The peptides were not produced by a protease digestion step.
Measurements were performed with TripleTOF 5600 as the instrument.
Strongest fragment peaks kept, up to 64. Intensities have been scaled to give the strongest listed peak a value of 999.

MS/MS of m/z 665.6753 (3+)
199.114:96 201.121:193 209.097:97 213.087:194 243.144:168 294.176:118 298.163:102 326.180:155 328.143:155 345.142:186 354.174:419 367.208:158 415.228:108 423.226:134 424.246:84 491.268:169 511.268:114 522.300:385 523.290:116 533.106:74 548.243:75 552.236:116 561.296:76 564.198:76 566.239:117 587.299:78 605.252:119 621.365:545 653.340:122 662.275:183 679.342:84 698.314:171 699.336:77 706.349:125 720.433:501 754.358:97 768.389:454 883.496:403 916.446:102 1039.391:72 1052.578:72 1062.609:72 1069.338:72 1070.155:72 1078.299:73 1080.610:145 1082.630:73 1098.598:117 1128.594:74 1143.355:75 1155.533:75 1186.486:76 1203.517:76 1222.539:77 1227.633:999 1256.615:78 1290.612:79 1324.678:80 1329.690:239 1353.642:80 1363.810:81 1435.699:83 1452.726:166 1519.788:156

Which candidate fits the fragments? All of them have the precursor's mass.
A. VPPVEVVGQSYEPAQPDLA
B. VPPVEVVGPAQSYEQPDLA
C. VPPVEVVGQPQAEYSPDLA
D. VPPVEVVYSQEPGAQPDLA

D fits best. Matching b and y ions: 6 for A, 6 for B, 5 for C and 11 for D.

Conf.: almost certain, 99%
Assigned peaks: 1227.633 (b11) | 621.365 (b6) | 720.433 (b7) | 768.389 (y8) | 354.174 (PGAQ internal) | 883.496 (b8) | 522.300 (b5) | 213.087 (PD internal) | 345.142 (SQE internal) | 1452.726 (b14) | 1080.610 (b10-H2O) | 423.226 (PPVE internal) | 653.340 (y7-H2O) | 294.176 (b3) | 1098.598 (b10) | 415.228 (y4) | 1435.699 (b14-NH3) | 1324.678 (b12)